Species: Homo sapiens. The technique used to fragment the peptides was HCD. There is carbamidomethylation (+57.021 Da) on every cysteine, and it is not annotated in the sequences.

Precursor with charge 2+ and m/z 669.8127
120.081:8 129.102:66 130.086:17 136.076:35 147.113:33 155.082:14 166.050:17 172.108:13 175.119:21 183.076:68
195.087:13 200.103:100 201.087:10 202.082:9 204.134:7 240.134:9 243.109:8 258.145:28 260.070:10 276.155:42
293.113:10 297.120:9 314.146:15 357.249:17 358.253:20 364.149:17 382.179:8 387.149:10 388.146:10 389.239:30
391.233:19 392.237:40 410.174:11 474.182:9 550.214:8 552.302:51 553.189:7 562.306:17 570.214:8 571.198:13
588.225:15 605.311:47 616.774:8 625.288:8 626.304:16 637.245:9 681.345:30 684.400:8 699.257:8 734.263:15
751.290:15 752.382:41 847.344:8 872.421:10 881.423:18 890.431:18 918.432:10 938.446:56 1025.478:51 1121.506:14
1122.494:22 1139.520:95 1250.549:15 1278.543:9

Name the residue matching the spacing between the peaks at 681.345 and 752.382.
Delta = 71.037; match: alanine (A) (residue mass 71.037).

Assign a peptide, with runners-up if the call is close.
AQNSGEAEYIEK - confident

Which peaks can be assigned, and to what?
129.10,y(1)-18
130.09,y(1)-17
136.08,imm(Y)
147.11,y(1)
172.11,a(2)
183.08,b(2)-17
200.10,b(2)
201.09,int EA
202.08,int NS
243.11,int QN
258.15,y(2)-18
276.16,y(2)
293.11,int EY
297.12,b(3)-17
314.15,b(3)
364.15,int AEY
387.15,int GEAE
388.15,int NSGE
389.24,y(3)
552.30,y(4)
570.21,b(6)-17
625.29,y(11)-18^2
681.35,y(5)
752.38,y(6)
881.42,y(7)
938.45,y(8)
1025.48,y(9)
1121.51,y(10)-18
1122.49,y(10)-17
1139.52,y(10)
1250.55,y(11)-17